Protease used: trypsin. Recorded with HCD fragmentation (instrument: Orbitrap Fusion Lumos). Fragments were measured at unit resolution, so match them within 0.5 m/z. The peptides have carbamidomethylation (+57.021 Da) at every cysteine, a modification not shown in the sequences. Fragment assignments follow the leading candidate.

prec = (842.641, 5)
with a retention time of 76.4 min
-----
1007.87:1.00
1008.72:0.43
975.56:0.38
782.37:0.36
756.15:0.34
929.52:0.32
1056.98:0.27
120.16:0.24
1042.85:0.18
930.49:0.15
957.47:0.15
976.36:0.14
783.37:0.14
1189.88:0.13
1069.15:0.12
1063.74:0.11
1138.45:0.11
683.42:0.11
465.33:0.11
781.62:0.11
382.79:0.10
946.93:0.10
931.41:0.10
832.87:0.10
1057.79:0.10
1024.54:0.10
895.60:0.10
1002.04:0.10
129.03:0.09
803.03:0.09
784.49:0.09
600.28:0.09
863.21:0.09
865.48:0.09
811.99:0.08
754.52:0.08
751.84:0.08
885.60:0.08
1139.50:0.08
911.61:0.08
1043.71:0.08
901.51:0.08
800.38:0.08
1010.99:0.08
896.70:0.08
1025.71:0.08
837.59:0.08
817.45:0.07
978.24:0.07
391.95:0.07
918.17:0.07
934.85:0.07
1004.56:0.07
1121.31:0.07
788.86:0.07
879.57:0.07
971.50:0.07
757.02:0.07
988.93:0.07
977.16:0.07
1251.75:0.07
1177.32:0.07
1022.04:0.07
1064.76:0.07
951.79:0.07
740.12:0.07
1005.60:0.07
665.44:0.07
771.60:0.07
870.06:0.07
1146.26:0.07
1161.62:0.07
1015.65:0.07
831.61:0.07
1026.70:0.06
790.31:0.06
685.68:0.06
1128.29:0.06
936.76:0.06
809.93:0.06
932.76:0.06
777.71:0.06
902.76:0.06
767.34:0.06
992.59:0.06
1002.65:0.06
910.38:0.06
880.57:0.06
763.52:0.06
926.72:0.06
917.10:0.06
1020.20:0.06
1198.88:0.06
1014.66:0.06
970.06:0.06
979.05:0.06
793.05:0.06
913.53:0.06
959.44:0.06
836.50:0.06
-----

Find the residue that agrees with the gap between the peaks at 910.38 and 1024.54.
Observed 114.16, residue mass 114.04, matched to asparagine (N).

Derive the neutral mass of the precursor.
It comes to 4208.169 Da, via (m/z − 1.00728) × 5.

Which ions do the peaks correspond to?
| m/z | ion |
|---|---|
| 1007.87 | y27+++ |
| 975.56 | y26+++ |
| 782.37 | b8+ |
| 929.52 | b9+ |
| 120.16 | immonium F |
| 1042.85 | b19++ or b10+ |
| 930.49 | b9+ 13C |
| 783.37 | b8+ 13C |
| 1189.88 | b11+ |
| 1063.74 | y19++ |
| 1138.45 | y9+ |
| 683.42 | b7+ |
| 465.33 | b9++ |
| 1024.54 | y8+ |
| 129.03 | a1+ or y1-H2O+ |
| 600.28 | y5+ |
| 754.52 | a8+ |
| 1139.50 | y9+ 13C |
| 911.61 | b9-H2O+ |
| 1025.71 | y8+ 13C |
| 1251.75 | y10+ |
| 665.44 | b7-H2O+ |
| 910.38 | y7+ |
| 763.52 | y6+ |

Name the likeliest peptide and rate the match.
#1 RTVAAPSVFIFPPSDEQLKSGTASVVCLLNNFYPREAK 0.99

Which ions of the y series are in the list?
y5, y6, y7, y8, y9, y10, y19, y26 and y27.

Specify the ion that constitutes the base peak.
Peak m/z 1007.87 -> y27+++: the last 27 residues (PPSDEQLKSGTASVVCLLNNFYPREAK), charge 3+.

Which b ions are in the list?
b7, b8, b9 and b11.